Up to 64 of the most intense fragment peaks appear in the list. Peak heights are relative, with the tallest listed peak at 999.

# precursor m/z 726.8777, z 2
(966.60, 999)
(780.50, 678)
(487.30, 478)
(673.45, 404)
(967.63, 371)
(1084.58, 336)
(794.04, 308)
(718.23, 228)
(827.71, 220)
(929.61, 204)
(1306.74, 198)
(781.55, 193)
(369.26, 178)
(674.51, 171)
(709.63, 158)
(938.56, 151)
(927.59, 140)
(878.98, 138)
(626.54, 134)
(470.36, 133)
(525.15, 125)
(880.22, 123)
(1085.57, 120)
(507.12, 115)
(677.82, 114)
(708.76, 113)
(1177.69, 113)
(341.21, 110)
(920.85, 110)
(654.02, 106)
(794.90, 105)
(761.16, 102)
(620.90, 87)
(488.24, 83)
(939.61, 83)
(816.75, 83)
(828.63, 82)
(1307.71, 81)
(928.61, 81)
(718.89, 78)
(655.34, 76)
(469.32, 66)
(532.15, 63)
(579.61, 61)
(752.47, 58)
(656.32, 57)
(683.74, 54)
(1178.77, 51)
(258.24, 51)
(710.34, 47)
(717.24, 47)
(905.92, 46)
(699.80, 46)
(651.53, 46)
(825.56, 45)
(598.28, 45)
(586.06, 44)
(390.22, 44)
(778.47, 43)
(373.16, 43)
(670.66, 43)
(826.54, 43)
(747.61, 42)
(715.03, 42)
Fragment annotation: 390.22 = y3 +NEK; 487.30 = y4 +P; 673.45 = y5 +W; 1084.58 = y10; 620.90 = y11++ +R; 369.26 = b3 +LVR; 651.53 = b7; 780.50 = b8 +E; 966.60 = b9 +W; 1177.69 = b11 +PN; 1306.74 = b12 +E; 654.02 = b12++; 258.24 = y2-H2O; 373.16 = y3-NH3; 469.32 = y4-H2O; 470.36 = y4-NH3; 655.34 = y5-H2O; 341.21 = a3; 752.47 = a8; 938.56 = a9; 718.23 = p-H2O++; 488.24 = y4 isotope; 674.51 = y5 isotope; 781.55 = b8 isotope; 967.63 = b9 isotope; 1085.57 = y10 isotope; 1178.77 = b11 isotope; 1307.71 = b12 isotope
Likeliest peptide: LVRPAGGEWPNEK (confident)
Molecular formula: C65H101N19O19; Error: -7.7 ppm; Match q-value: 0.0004; Measured neutral mass: 1451.741 Da; Residues whose order the peaks leave open: L1-V2, P4-G7

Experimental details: The sample analysed here came from Chlamydomonas reinhardtii. Sample details: run type: fraction series; strain: UTEX 2337 (cell wall-less); material: whole cells; extract: nuclear extract (CelLytic PN kit); method: size exclusion fractionation (BioSep-SEC-s4000), Orbitrap Fusion; fraction: 34. Enzyme: trypsin. The fragment scans are low resolution (about ±0.5 m/z).